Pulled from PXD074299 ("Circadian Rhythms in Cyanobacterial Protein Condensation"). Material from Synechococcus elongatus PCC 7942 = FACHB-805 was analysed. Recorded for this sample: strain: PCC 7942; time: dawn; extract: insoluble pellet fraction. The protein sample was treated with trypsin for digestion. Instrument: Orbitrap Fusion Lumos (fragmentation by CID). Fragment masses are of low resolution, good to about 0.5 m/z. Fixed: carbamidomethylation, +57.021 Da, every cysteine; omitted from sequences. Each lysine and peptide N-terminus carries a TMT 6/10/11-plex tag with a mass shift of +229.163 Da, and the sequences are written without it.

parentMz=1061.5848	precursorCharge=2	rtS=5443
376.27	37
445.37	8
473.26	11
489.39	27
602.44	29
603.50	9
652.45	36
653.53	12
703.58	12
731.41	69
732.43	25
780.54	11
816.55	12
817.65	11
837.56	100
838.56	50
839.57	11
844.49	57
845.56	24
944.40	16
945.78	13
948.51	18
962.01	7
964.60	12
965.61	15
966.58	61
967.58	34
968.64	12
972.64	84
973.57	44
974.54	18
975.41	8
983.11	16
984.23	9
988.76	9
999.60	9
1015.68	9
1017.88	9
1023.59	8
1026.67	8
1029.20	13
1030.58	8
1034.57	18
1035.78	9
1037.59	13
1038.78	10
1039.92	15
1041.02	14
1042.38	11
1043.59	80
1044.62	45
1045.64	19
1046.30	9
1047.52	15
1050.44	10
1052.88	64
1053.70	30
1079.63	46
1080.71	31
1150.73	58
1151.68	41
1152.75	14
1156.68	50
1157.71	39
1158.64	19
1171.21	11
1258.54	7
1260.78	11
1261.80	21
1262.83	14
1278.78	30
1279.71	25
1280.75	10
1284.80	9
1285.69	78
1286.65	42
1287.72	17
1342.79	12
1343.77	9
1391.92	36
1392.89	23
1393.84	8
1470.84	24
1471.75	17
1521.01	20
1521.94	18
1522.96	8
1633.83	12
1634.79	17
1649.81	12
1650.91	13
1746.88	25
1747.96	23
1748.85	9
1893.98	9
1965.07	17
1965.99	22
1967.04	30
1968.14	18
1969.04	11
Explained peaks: 376.27 [y1 +K], 489.39 [y2 +L], 652.45 [y3 +Y], 780.54 [y4 +Q], 837.56 [y5 +G], 966.58 [y6 +E], 1079.63 [y7 +L], 1150.73 [y8 +A], 1278.78 [y9 +Q], 1391.92 [y10 +L], 1521.01 [y11 +E], 1649.81 [y12 +E], 473.26 [b2 +GW], 602.44 [b3 +E], 731.41 [b4 +E], 844.49 [b5 +L], 972.64 [b6 +Q], 1043.59 [b7 +A], 1156.68 [b8 +L], 1285.69 [b9 +E], 1342.79 [b10 +G], 1470.84 [b11 +Q], 1633.83 [b12 +Y], 1746.88 [b13 +L], 1260.78 [y9-H2O], 445.37 [a2], 816.55 [a5 or y12-H2O²⁺], 1052.88 [precursor-H2O²⁺], 603.50 [b3+i], 653.53 [y3+i], 732.43 [b4+i], 838.56 [y5+i], 845.56 [b5+i], 967.58 [y6+i], 973.57 [b6+i], 1044.62 [b7+i], 1080.71 [y7+i], 1151.68 [y8+i], 1157.71 [b8+i], 1279.71 [y9+i], 1286.65 [b9+i], 1343.77 [b10+i], 1392.89 [y10+i], 1471.75 [b11+i], 1521.94 [y11+i], 1650.91 [y12+i], 1747.96 [b13+i]
Proposed sequence: GWEELQALEGQYLK
Certainty: 99%
Mass error: +1.8 ppm
Share of listed intensity explained: 70%
Bonds covered: 12 of 13
From protein: Probable anion transporting ATPase (Synpcc7942_2085, Q31LF4)